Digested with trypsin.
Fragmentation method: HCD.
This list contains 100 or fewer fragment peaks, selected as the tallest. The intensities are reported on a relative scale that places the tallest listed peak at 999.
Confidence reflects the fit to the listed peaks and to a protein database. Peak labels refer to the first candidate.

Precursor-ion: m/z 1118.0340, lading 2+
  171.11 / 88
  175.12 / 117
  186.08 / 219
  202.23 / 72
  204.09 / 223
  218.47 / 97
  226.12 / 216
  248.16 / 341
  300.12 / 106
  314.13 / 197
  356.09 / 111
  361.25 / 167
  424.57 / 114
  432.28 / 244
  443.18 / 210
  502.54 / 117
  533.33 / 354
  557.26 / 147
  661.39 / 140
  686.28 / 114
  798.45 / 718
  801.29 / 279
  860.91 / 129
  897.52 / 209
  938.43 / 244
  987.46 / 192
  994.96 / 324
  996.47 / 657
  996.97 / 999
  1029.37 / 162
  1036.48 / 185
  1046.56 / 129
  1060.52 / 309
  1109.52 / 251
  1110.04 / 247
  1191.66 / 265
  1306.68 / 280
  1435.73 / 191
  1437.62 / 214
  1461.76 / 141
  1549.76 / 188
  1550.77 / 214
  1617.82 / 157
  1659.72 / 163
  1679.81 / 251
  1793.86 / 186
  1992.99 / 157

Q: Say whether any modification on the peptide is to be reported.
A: No, nothing to report.

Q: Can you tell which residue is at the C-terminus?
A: The residue is lysine (K).

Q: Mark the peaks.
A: y2 +TK 248.16, y3 +I 361.25, y4 +A 432.28, y5 +T 533.33, y6 +Q 661.39, y7 +H 798.45, y8 +V 897.52, y10 +FF 1191.66, y11 +D 1306.68, y12 +E 1435.73, y13 +N 1549.76, y15 +DE 1793.86, y17++ +PT 996.47, y18++ +K 1060.52, b5 557.26, b12 1437.62, y17-H2O++ 987.46, b2-H2O 226.12, b18-NH3++ 1036.48, precursor-NH3++ 1109.52, internal PTD 314.13, internal PTDE 443.18, y17++ isotope 996.97, y13 isotope 1550.77

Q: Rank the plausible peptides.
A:
- DKPTDENEDFFVHQTAITK (prob. 99%)

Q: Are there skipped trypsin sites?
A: Missed sites: 0.

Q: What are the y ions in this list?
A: y2, y3, y4, y5, y6, y7, y8, y10, y11, y12, y13, y15, y17 and y18.

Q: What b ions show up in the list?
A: b5 and b12.

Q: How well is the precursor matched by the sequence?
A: The expected m/z is 1118.0318, making the error +1.9 ppm.